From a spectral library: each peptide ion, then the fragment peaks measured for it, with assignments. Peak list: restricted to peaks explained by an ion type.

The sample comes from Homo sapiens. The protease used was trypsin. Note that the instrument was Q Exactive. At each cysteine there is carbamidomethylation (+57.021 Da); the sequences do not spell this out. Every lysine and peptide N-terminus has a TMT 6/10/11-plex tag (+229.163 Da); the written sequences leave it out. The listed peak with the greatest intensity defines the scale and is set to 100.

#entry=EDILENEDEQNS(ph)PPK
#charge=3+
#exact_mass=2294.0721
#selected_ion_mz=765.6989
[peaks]
217.0818 11.2 "int ED-CO"
226.0820 12.8 "int EN-H2O"
227.0660 7.0 "int ED-H2O"
230.1700 42.0 "whole tag"
237.1675 8.3 "y2²⁺"
244.0931 8.8 "int EN"
245.0768 8.6 "int ED"
285.6939 22.6 "y3²⁺"
320.2047 8.9 "y4-H3PO4²⁺"
331.2184 4.6 "a1"
359.1201 4.8 "int NED"
359.2120 8.8 "b1"
376.2751 61.3 "y1"
377.2239 3.3 "y5-H3PO4²⁺"
473.3279 100.0 "y2"
474.2393 84.3 "b2"
552.3720 4.2 "y3-H2O"
559.3298 5.1 "a3"
570.3804 45.5 "y3"
587.3225 61.3 "b3"
639.4022 16.2 "y4-H3PO4"
672.4136 6.6 "a4"
700.4066 47.8 "b4"
753.4458 12.6 "y5-H3PO4"
801.4536 7.3 "a5"
829.4489 38.6 "b5"
943.4933 13.0 "b6"
1044.5371 3.3 "a7"
1072.5305 7.7 "b7"
1170.5352 4.5 "b8-NH3"
1187.5612 15.7 "b8"
Conf.: firm

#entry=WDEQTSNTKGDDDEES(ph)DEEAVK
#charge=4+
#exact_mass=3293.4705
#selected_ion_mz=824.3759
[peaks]
201.0865 3.1 "int EA"
202.0815 8.0 "int SN"
230.1696 61.1 "whole tag"
245.0768 4.4 "int DE"
376.2747 100.0 "y1"
416.2486 8.9 "b1"
475.3429 66.1 "y2"
531.2748 29.3 "b2"
546.3799 51.9 "y3"
632.3230 5.2 "a3"
657.4120 5.9 "y4-H2O"
660.3167 20.3 "b3"
675.4222 21.0 "y4"
760.3771 7.7 "a4"
766.3951 6.2 "b9-NH3²⁺"
774.9041 15.1 "b9²⁺"
788.3755 21.7 "b4"
804.4671 3.3 "y5"
860.9268 8.2 "b11²⁺"
861.4241 9.5 "a5"
871.4095 5.1 "b5-H2O"
889.4227 7.1 "b5"
918.4428 8.2 "b12²⁺"
958.4373 6.6 "b6-H2O"
966.9533 4.0 "b13-H2O²⁺"
967.4480 7.0 "b13-NH3²⁺"
975.9550 21.5 "b13²⁺"
1040.4750 9.0 "b14²⁺"
1090.4974 5.3 "b7"
1197.5170 5.2 "y8-H2O"
Conf.: firm